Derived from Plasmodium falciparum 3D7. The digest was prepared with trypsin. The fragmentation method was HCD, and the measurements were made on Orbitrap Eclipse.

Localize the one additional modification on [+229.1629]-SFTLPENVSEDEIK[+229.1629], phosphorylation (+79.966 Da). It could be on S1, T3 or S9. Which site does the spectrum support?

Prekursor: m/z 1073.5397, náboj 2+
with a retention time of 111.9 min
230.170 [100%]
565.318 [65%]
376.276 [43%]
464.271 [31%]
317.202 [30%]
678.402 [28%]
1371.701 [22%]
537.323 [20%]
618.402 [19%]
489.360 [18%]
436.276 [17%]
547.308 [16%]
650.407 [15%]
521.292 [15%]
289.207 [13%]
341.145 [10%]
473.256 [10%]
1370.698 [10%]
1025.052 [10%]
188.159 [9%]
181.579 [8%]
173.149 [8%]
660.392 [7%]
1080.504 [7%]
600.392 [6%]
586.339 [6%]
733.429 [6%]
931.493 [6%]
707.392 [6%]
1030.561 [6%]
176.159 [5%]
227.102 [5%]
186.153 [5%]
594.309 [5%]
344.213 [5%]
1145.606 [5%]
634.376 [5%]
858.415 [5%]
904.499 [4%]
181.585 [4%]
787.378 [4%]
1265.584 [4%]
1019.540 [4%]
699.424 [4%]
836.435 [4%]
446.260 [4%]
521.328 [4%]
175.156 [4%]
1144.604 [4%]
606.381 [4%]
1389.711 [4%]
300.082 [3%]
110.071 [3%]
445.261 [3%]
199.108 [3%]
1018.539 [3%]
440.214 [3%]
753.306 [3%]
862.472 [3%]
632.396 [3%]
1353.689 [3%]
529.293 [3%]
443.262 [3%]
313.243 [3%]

On the basis of b3 at 565.318, b4 at 678.402 and b6 at 904.499, the site that fits is S9, not T3. A fit to b1 at 317.202, b2 at 464.271 and b3 at 565.318 is obtained with S9 and not with S1. The site is S9, and the peptide is written [+229.1629]-SFTLPENVS[+79.9663]EDEIK[+229.1629].

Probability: 99%
Annotation: 230.170 -> cleaved tag | 565.318 -> b3 | 376.276 -> y1 | 464.271 -> b2 | 317.202 -> b1 | 678.402 -> b4 | 537.323 -> a3 | 618.402 -> y3 | 489.360 -> y2 | 436.276 -> a2 | 547.308 -> b3-18 | 650.407 -> a4 | 289.207 -> a1 | 341.145 -> internal PEN | 1370.698 -> y10-98 | 660.392 -> b4-18 | 600.392 -> y3-18 | 733.429 -> y4 | 931.493 -> y6-98 | 1030.561 -> y7-98 | 227.102 -> internal PE | 1145.606 -> y8-98 iso1 | 904.499 -> b6 | 1019.540 -> b7 iso1 | 446.260 -> b2-18 | 1144.604 -> y8-98 | 199.108 -> internal PE-28 | 1018.539 -> b7 | 440.214 -> internal PENV | 862.472 -> y5